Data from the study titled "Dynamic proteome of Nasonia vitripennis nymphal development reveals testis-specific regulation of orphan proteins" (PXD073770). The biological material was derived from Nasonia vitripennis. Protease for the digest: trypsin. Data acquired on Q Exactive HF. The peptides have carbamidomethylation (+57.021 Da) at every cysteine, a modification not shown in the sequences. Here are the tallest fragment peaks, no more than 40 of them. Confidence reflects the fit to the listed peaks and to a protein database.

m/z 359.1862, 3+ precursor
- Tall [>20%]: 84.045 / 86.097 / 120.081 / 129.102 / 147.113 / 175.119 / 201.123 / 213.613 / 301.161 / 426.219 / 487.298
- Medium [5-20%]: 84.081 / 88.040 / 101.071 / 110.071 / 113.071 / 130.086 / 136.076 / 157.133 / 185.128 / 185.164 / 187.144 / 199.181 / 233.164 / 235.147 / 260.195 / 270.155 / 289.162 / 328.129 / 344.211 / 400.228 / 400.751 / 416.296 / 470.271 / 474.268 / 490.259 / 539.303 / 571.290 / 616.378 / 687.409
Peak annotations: y1 = 175.119; y2 = 289.162; y3 = 426.219; y3++ = 213.613; y4 = 539.303; y4++ = 270.155; a1 = 101.071; imm(Q-NH3) = 84.045; imm(L/I) = 86.097; imm(H) = 110.071; imm(F) = 120.081
Proposed peptide: QNFFIHNR
How sure: 99%
Competing matches: none
Chemical formula: C49H70N16O12 | Calculated mass: 1074.5359 Da | Precursor error: +0.8 ppm | From protein: Elongator complex protein 2 (A0A7M7IT67) | Residues: 272-279 | Order not fixed by the main ion series: Q1-F4